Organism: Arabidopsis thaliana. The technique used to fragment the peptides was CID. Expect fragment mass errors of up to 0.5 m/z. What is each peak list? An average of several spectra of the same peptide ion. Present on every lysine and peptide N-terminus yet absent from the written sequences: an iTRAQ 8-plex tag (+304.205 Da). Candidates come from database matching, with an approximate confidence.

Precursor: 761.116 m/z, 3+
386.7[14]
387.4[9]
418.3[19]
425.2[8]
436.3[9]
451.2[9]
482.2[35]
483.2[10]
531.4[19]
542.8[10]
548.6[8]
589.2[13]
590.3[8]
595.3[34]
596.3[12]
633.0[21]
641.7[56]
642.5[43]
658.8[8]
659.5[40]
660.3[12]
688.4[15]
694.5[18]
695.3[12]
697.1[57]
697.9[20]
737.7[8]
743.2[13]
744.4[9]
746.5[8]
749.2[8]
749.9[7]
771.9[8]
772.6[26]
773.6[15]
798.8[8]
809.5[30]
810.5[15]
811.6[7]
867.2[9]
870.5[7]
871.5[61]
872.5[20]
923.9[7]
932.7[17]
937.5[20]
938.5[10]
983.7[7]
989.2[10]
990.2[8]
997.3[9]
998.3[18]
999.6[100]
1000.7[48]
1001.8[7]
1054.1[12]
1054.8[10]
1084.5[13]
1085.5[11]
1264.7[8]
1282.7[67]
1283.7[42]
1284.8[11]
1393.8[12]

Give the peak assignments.
999.6 b_6, 1282.7 y_11, 871.5 b_5, 641.7 y_11^2, 1000.7 b_6 isotope, 1283.7 y_11 isotope, 659.5 b_3, 482.2 y_4, 595.3 y_5, 809.5 y_7, 772.6 b_4, 633.0 y_11-18^2, 937.5 y_8, 872.5 b_5 isotope, 418.3 b_1, 531.4 b_2, 694.5 y_6, 932.7 y_16^2, 773.6 b_4 isotope, 810.5 y_7 isotope, 1084.5 y_9, 1054.1 b_16^2, 596.3 y_5 isotope, 660.3 b_3 isotope, 1085.5 y_9 isotope, 542.8 y_9^2, 938.5 y_8 isotope, 483.2 y_4 isotope, 425.2 y_3, 1264.7 y_11-18

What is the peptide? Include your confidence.
LLQLVQPTFQDVLGHLR (almost certain)

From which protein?
Protein ROOT HAIR DEFECTIVE 3 (RHD3, P93042), residues 359 to 375.